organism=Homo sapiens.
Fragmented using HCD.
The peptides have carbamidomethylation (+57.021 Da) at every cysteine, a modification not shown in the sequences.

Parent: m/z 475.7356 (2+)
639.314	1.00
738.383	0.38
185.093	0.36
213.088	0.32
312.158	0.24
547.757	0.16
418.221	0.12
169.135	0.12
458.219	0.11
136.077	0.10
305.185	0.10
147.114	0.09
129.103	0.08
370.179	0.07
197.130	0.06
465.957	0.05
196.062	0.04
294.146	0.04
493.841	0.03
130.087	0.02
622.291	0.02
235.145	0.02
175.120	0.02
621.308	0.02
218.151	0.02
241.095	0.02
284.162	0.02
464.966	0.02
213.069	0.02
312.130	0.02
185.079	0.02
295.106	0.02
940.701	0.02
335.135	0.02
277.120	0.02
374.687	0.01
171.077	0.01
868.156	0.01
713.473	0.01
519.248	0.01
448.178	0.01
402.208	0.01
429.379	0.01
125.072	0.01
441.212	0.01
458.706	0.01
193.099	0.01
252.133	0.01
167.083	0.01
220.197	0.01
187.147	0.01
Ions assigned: y6 (639.314) | y7 (738.383) | a2 (185.093) | b2 (213.088) | b3 (312.158) | y8++ (418.221) | PV-CO internal (169.135) | immonium Y (136.077) | y3 (305.185) | y1 (147.114) | y1-H2O (129.103) | PV internal (197.130) | b3-H2O (294.146) | y1-NH3 (130.087) | y6-NH3 (622.291) | y6-H2O (621.308) | y2 (218.151) | a3 (284.162) | YGN internal (335.135)
Top hit: DPVYGNSAK
Posterior probability: 99%
Modified residues: none
Formula: C41H63N11O15
Calculated mass: 949.4505 Da
Precursor error: +6.4 ppm
Intensity explained: 79%
Residues the ladder does not order: Y4-N6